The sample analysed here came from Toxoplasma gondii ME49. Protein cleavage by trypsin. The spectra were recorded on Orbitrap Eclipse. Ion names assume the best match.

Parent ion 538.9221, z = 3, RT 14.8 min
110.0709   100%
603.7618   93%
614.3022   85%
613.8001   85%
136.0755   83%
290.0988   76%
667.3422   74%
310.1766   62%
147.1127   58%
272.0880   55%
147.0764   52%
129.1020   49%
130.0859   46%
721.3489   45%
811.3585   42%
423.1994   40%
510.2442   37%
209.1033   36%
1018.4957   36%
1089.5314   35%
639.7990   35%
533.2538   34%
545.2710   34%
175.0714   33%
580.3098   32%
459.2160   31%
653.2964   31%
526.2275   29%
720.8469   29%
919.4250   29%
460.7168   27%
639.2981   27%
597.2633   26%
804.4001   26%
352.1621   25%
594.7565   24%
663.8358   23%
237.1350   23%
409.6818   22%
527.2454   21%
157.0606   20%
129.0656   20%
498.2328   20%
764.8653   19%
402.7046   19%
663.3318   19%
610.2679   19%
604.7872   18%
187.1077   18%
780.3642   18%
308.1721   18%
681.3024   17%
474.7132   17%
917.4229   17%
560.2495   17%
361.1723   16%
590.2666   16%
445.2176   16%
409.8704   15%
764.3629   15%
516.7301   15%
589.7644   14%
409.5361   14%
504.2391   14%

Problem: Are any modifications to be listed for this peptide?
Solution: The answer is no.

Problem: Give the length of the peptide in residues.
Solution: The peptide is 15 residues long.

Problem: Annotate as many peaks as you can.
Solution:
Imm-H 110.0709
y1-H2O 129.1020
y1-NH3 130.0859
Imm-Y 136.0755
a2 147.0764
y1 147.1127
b2-H2O 157.0606
b2 175.0714
int(HA) 209.1033
int(VH) 237.1350
b3-H2O 272.0880
b3 290.0988
int(VHA) 308.1721
y2 310.1766
int(DVH) 352.1621
y7²⁺ 402.7046
int(DVHA) 423.1994
b9²⁺ 474.7132
a5 498.2328
b5 526.2275
y10²⁺ 545.2710
y5 580.3098
b12-H2O²⁺ 594.7565
b6 597.2633
b12²⁺ 603.7618
y11²⁺ 613.8001
y11²⁺ 13C 614.3022
b13²⁺ 653.2964
y12²⁺ 663.3318
y12²⁺ 13C 663.8358
y6 667.3422
y13²⁺ 720.8469
y13²⁺ 13C 721.3489
y14²⁺ 764.3629
y14²⁺ 13C 764.8653
y7 804.4001
b8 811.3585
y8 919.4250
y9 1018.4957
y10 1089.5314

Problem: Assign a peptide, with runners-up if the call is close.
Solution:
- SSDVHAVDHSGNVYK (confidence 0.99)